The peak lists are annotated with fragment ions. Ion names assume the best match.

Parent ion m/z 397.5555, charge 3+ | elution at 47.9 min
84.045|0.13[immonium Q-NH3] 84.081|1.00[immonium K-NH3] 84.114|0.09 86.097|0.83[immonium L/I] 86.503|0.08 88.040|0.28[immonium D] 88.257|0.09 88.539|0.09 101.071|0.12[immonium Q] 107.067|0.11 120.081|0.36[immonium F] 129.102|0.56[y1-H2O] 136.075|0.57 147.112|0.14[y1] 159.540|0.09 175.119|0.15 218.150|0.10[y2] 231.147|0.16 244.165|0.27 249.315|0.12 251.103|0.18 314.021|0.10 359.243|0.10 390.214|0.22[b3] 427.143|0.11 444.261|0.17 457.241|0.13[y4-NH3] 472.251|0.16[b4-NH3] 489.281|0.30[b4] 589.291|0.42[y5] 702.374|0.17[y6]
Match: KNFVLDQQAK (confidence 0.99)
Mods: none
Chemical formula: C53H87N15O16
Theoretical neutral mass: 1189.6455 Da
Precursor error: -0.7 ppm
Bond coverage: 5 of 9
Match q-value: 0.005
Order taken from the database: K1-F3, D6-Q8

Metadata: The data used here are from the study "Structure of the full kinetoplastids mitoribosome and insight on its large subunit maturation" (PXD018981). Species in the dataset: Leishmania tarentolae and Trypanosoma cruzi cruzi. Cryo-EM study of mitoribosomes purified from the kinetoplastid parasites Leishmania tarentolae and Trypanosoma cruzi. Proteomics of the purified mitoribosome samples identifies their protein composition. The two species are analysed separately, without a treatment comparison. Proteins were subjected to digestion with trypsin. Spectra from Q Exactive.